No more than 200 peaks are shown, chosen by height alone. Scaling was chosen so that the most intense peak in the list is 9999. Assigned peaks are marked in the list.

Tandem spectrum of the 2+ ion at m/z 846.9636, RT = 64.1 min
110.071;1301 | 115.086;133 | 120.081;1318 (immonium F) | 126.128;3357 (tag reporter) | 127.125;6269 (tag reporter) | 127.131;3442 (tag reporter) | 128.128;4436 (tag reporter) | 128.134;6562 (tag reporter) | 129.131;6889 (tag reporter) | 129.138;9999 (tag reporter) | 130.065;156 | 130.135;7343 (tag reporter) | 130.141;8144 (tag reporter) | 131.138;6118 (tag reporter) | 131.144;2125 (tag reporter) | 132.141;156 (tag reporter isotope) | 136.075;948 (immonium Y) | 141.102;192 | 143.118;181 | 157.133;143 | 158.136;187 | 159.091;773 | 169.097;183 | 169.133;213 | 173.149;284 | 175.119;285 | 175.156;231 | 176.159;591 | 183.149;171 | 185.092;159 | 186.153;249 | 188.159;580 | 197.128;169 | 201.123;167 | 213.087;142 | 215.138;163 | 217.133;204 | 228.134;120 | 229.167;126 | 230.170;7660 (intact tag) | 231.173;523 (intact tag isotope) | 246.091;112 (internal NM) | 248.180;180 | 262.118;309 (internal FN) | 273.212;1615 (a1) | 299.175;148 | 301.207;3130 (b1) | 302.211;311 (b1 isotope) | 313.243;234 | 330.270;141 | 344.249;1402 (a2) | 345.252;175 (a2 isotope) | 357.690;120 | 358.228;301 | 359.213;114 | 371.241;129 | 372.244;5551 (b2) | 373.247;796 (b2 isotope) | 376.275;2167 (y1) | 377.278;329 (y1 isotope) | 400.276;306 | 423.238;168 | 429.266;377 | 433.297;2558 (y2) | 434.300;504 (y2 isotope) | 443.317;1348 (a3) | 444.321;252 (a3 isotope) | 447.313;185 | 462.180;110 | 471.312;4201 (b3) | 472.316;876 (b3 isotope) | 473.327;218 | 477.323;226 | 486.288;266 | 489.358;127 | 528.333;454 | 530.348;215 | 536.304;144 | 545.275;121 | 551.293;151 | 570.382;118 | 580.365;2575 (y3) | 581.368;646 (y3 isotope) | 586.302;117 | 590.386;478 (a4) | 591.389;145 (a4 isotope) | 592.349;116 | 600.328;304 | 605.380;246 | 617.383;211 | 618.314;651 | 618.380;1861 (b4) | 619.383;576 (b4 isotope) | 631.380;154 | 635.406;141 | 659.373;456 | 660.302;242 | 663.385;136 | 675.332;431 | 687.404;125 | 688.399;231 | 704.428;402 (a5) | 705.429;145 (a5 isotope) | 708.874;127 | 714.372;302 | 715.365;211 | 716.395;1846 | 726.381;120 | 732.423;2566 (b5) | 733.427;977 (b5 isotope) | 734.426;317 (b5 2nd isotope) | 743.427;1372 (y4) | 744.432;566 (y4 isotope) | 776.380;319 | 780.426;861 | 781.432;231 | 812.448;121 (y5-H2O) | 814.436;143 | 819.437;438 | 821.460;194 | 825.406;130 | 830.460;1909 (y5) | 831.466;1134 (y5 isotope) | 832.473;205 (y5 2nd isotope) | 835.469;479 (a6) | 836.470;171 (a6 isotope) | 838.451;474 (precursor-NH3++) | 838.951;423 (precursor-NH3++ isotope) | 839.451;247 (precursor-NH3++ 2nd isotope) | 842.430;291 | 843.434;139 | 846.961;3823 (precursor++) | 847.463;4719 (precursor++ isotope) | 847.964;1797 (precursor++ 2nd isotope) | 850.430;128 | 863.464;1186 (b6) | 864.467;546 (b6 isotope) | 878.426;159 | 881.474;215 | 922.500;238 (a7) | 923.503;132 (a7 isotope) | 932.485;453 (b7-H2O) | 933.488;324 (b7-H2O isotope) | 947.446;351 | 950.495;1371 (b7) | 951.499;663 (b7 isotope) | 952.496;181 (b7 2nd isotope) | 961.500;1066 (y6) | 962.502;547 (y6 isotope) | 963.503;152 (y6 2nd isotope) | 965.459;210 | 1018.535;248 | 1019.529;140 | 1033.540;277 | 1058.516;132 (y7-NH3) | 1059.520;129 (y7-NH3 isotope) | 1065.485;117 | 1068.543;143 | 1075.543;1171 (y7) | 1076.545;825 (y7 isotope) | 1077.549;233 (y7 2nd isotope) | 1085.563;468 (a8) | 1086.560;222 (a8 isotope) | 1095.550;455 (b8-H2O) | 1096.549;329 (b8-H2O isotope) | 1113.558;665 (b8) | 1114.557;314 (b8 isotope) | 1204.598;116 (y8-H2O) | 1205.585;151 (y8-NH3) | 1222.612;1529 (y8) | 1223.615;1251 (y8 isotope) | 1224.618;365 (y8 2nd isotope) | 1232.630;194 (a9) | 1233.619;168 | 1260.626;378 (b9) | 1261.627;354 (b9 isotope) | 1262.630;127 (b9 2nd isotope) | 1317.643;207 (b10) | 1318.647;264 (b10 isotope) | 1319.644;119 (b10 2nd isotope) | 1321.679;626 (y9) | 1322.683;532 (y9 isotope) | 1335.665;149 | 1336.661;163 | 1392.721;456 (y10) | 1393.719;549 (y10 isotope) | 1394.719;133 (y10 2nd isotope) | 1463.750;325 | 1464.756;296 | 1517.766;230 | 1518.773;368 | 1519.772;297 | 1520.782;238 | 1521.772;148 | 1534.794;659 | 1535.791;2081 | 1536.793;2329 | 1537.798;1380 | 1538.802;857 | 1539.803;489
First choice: (+229.16)-AAVFNMSYFGK(+229.16), probability 99%
Modifications: a TMT 6/10/11-plex tag on the N-terminus and a TMT 6/10/11-plex tag on K11; Elemental formula: C74[13C]8H123N15[15N]2O19S; Precursor error: +0.9 ppm; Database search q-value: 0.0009; From protein: Sarcosine dehydrogenase, mitochondrial (Sardh, Q99LB7); Protein positions: 569-579; Organism: Mus musculus; Specificity: one end was not made by the enzyme; Residues whose order the peaks leave open: none

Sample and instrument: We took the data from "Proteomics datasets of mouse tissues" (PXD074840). This sample is of Mus musculus origin. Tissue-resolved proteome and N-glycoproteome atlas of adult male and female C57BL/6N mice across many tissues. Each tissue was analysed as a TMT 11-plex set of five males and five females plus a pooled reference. Sample conditions: strain: C57BL/6N; sex: male and female mixed in TMT set. The protease here was trypsin. Tandem mass spectra were obtained on Orbitrap Exploris 240 by means of HCD fragmentation.